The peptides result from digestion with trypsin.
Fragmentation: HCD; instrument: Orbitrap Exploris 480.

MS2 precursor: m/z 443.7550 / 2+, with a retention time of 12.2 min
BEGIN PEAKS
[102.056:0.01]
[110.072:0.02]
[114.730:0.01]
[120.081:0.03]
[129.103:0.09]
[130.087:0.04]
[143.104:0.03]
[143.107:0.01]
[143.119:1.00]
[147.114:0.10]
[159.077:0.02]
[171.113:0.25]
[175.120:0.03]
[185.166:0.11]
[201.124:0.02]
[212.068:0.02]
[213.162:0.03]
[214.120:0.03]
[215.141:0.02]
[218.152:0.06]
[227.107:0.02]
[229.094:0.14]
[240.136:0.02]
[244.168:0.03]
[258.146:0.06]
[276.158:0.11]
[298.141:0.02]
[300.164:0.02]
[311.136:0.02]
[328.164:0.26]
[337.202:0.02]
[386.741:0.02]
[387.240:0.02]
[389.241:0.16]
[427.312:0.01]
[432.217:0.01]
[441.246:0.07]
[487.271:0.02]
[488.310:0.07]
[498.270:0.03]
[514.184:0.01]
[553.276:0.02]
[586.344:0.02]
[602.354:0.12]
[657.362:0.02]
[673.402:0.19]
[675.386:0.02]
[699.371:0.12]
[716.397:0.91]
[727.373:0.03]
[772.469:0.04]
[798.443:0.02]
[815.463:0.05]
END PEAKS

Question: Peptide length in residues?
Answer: It has 8 residues.

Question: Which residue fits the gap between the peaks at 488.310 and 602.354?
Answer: Measured gap 114.044 versus residue mass 114.043: a match to asparagine (N).

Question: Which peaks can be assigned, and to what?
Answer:
102.056 → immonium E
129.103 → y1-H2O
130.087 → y1-NH3
143.119 → a2
147.114 → y1
171.113 → b2
185.166 → VI-CO internal
213.162 → VI internal
214.120 → VN internal
229.094 → NN internal
258.146 → y2-H2O
276.158 → y2
328.164 → VNN internal
389.241 → y3
441.246 → NNVI internal
488.310 → y4
498.270 → b5
602.354 → y5
699.371 → y6-NH3
716.397 → y6
798.443 → y7-NH3
815.463 → y7

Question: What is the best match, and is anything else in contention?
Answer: AVNNVIEK
How sure: 99%

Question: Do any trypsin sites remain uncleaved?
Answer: No site was missed.

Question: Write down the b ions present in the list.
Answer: b2 and b5.

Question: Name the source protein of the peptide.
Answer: Enolase (eno, A0A1M6C4K1, Desulfofundulus thermosubterraneus), residues 68 to 75.

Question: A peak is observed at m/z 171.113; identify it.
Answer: The signal at m/z 171.113 is annotated b2: the first 2 residues (AV), charge 1+.